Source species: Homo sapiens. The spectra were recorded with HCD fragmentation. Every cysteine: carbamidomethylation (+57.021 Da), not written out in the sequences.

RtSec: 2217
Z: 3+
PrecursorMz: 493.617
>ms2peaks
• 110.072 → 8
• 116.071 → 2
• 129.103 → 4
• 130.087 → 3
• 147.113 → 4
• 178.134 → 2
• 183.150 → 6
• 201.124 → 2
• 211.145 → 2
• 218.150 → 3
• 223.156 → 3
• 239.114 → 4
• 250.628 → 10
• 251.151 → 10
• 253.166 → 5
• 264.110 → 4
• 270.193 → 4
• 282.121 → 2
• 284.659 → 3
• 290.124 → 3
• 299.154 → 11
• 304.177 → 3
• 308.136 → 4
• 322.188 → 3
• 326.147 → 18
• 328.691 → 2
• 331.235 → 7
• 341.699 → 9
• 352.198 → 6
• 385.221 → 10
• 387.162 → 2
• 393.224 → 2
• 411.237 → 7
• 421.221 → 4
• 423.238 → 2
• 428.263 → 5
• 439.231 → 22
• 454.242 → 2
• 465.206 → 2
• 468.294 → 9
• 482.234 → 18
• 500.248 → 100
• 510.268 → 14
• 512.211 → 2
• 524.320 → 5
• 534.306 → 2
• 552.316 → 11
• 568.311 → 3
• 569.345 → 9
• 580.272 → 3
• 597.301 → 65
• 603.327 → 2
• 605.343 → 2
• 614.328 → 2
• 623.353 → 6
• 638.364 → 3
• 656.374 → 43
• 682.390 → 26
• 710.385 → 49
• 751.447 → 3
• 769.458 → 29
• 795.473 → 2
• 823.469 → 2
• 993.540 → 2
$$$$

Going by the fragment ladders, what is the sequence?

Precursor m/z = 493.617, charge = 3+, neutral mass = 1477.829 Da.

With water plus a proton (19.018) as the starting point, the y ladder from the C-terminus reads:
y1 147.113: +128.095 = K
y2 218.150: +71.037 = A
y3 331.235: +113.085 = L/I
y4 468.294: +137.059 = H
y5 569.345: +101.051 = T
y6 656.374: +87.029 = S
y7 769.458: +113.084 = L/I
MH+ - last y ion: 709.38 = a gap of unknown composition

b-ion series, N-terminus onward, starting at 1.007 (a proton):
b2 270.193: +269.186 = perhaps L/I + R (order unknown)
b3 385.221: +115.028 = D
b4 500.248: +115.027 = D
b5 597.301: +97.053 = P
b6 710.385: +113.084 = L/I
b7 823.469: +113.084 = L/I

Reading, N- to C-terminus: [269.186]DDPLLSTHLAK (unresolved stretches are given as masses). I and L are not distinguished.

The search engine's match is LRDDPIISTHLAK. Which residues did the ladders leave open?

269.186: LR, 269.185 by calculation
Total: 1477.825 Da calculated, 1477.829 Da from the precursor.

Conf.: secure
Fragment annotation:
147.113,y1
218.150,y2
331.235,y3
468.294,y4
569.345,y5
656.374,y6
328.691,y6 2+
769.458,y7
270.193,b2
385.221,b3
500.248,b4
250.628,b4 2+
597.301,b5
299.154,b5 2+
710.385,b6
823.469,b7
129.103,y1-H2O
130.087,y1-NH3
201.124,y2-NH3
552.316,y5-NH3
638.364,y6-H2O
751.447,y7-H2O
253.166,b2-NH3
482.234,b4-H2O
580.272,b5-NH3
993.540,b9-H2O
682.390,a6
795.473,a7
183.150,internal-PI-CO
211.145,internal-PI
223.156,internal-HL-CO
239.114,internal-TH
251.151,internal-HL
308.136,internal-STH-H2O
322.188,internal-HLA
326.147,internal-STH
352.198,internal-THL
387.162,internal-RDD
423.238,internal-THLA
439.231,internal-ISTH
110.072,Imm-H